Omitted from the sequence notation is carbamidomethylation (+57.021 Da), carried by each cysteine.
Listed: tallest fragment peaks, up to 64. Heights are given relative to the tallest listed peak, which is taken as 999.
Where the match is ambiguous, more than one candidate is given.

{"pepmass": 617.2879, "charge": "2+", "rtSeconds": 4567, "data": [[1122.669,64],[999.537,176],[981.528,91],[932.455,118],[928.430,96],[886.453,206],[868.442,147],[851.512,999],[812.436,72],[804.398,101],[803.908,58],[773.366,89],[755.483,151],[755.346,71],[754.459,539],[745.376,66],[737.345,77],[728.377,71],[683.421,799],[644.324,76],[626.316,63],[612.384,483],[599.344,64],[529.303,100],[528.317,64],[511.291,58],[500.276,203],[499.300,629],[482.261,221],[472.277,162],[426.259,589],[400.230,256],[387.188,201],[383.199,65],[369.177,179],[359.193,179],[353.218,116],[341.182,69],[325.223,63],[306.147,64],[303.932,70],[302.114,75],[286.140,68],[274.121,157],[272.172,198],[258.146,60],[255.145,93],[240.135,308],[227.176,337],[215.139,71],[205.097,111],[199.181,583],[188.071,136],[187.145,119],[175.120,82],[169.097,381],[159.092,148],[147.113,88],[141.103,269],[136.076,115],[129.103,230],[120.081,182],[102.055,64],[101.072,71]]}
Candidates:
1. DWQQRVDTW 45%
Precursor neutral mass: 1232.561 Da
Annotation: Imm-Q (101.072) | Imm-W (159.092) | y1+ (205.097) | a2+ (274.121) | b2+ (302.114) | y2+ (306.147) | y6+ (804.398) | b7+ (928.430) | y7+ (932.455)

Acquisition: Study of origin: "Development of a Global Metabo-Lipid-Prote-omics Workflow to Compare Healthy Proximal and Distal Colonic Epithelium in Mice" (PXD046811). The origin of the sample is Mus musculus. Experimental condition: genotype: wild type; health: healthy. Proteins were subjected to digestion with trypsin. Measured on Q Exactive HF-X (HCD).